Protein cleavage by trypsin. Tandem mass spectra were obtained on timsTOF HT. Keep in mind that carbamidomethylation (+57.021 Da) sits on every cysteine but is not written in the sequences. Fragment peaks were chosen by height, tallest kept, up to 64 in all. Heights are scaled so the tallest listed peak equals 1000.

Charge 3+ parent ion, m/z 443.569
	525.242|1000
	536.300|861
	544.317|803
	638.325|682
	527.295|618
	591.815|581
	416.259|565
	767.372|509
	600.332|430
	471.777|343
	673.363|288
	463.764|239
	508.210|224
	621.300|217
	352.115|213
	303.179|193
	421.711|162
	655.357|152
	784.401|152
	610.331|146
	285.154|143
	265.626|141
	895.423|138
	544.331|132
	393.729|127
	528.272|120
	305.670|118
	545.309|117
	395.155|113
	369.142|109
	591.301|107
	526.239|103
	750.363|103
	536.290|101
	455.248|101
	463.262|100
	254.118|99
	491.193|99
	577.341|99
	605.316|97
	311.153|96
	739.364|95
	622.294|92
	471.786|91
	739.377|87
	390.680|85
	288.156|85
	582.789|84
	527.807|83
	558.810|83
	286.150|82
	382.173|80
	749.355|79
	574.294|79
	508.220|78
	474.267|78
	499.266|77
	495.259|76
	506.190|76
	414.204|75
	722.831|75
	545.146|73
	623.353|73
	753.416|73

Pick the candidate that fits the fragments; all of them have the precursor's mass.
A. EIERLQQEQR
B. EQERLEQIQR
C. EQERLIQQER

B fits best.

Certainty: 99%
Ions assigned: {"y(2)-17": 286.15, "y(2)": 303.18, "b(3)-18": 369.14, "y(6)^2": 393.73, "y(3)": 416.26, "y(7)-17^2": 463.26, "y(7)^2": 471.78, "b(4)-18": 525.24, "y(4)-17": 527.30, "y(8)^2": 536.30, "y(4)": 544.32, "y(9)-17^2": 591.82, "y(9)^2": 600.33, "b(5)-18": 638.33, "y(5)-18": 655.36, "y(5)": 673.36, "b(6)-18": 767.37, "b(7)-18": 895.42}